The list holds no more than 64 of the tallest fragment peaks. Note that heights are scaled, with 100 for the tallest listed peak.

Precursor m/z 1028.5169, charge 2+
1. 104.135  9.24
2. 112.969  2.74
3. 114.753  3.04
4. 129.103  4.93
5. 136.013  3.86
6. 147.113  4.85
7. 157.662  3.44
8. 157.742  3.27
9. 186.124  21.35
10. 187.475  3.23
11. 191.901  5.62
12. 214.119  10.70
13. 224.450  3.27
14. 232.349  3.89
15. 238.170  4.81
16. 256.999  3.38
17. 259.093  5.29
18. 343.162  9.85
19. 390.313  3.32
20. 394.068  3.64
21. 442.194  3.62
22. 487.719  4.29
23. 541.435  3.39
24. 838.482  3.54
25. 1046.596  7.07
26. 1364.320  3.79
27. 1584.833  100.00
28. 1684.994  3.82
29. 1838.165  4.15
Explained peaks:
147.11	y1 +K
1046.60	y10
1584.83	y16
214.12	b2 +NV
343.16	b3 +E
129.10	y1-H2O
186.12	a2
259.09	int(EE)
442.19	int(PEGAS)
Sequences that fit:
1. NVEEPPEGASPTLALMSSVK 90%
PTMs: none
Matched intensity: 68%
Cleavages seen: 5 of 19
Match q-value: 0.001
Residues whose order the peaks leave open: N1-V2, P5-S10, P11-V19

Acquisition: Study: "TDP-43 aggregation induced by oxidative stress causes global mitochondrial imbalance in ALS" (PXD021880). The sample was prepared from Mus musculus. The peptides result from digestion with trypsin. The spectra were recorded on Q Exactive HF. Where isotope peaks gave a fragment's charge, it was converted to its singly charged m/z.